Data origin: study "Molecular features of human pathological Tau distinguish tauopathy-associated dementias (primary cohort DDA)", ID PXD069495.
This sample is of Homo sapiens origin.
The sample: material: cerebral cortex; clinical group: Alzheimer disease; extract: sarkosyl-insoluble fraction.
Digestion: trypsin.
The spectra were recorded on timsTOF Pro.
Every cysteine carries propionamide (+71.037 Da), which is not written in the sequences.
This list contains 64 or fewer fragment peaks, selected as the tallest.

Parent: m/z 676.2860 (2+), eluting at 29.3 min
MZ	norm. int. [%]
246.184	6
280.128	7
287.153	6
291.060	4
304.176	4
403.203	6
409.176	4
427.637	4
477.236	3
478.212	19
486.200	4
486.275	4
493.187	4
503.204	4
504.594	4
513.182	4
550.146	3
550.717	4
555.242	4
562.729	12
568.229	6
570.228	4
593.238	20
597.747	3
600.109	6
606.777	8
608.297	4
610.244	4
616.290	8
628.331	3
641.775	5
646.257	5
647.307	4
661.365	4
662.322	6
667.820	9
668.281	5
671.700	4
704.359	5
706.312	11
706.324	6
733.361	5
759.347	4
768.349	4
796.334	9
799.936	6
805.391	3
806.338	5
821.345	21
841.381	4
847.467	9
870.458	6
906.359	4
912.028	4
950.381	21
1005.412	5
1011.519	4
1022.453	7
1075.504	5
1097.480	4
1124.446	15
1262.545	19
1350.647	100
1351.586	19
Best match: LNCEDIDECR, high
Modifications: only the fixed ones; Formula: C52H86N16O22S2; Calculated mass: 1350.5544 Da; Precursor error: +2.3 ppm; Share of listed intensity explained: 24%; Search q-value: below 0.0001; From protein: EGF-containing fibulin-like extracellular matrix protein 1 (EFEMP1, Q12805); Protein positions: 290-299; Species: Homo sapiens; Order not shown by the fragments: L1-N2, E8-R10
Labelled peaks:
478.21	y3
562.73	y8++
593.24	y4
646.26	b5
706.32	y5
759.35	b6
821.35	y6
950.38	y7
1124.45	y8